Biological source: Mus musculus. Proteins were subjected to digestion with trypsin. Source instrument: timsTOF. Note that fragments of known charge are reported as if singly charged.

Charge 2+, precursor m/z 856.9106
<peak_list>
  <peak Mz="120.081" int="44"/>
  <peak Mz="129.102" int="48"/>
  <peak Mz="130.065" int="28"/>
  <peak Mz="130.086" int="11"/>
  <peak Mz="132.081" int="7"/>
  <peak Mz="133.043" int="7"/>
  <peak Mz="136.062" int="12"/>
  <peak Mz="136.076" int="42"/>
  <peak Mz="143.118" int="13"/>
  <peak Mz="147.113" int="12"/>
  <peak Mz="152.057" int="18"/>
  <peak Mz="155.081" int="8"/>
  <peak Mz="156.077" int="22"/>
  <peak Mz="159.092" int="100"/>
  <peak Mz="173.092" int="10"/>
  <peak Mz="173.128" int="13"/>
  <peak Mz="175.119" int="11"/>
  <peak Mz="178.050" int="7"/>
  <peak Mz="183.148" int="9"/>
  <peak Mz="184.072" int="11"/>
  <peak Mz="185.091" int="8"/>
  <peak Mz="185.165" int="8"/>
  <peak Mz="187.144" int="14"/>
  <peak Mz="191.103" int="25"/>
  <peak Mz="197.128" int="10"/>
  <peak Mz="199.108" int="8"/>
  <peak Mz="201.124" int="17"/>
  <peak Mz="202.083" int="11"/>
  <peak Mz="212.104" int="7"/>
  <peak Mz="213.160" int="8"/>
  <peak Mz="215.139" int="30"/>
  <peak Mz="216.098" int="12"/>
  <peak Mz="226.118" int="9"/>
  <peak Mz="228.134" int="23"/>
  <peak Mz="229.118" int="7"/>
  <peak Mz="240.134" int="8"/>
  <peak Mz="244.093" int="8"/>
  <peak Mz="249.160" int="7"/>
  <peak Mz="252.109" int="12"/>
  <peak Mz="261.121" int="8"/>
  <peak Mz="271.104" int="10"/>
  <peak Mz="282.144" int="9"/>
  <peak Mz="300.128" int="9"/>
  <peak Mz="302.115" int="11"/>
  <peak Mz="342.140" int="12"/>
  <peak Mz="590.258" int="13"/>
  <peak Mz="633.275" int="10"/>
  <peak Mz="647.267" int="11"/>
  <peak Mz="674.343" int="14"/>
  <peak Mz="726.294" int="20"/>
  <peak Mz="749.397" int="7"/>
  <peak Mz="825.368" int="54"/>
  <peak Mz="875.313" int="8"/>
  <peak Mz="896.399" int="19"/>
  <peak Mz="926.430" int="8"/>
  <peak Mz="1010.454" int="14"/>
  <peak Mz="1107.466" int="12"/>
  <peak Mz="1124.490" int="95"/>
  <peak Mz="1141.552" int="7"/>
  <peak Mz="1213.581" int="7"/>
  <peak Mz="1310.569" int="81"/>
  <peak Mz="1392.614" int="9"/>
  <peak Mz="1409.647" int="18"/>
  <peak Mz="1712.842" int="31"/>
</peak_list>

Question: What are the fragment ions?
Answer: 191.103 (y2 +TA), 252.109 (b2 +HN), 726.294 (b7), 825.368 (b8 +V), 896.399 (b9 +A), 1010.454 (b10 +N), 1124.490 (b11 +N), 1310.569 (b12 +W), 1409.647 (b13 +V), 173.092 (y2-H2O), 1107.466 (b11-NH3), 1392.614 (b13-NH3), 173.128 (int SL-CO), 184.072 (int GGS-H2O), 185.165 (int LV-CO), 187.144 (int LT-CO), 197.128 (int LT-H2O), 201.124 (int SL), 202.083 (int GGS), 213.160 (int LV), 215.139 (int LT), 300.128 (int ANN), 133.043 (immonium C(cam)), 159.092 (immonium W)

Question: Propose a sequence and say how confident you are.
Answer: HNC(cam)GGSLVANNWVLTA
Certainty: firm
Not ruled out: none

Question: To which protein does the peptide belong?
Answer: Chymotrypsin-like elastase family member 2A (Cela2a, P05208), residues 58 to 73.

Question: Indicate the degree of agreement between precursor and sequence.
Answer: Computed m/z 856.9123, giving -2.0 ppm error.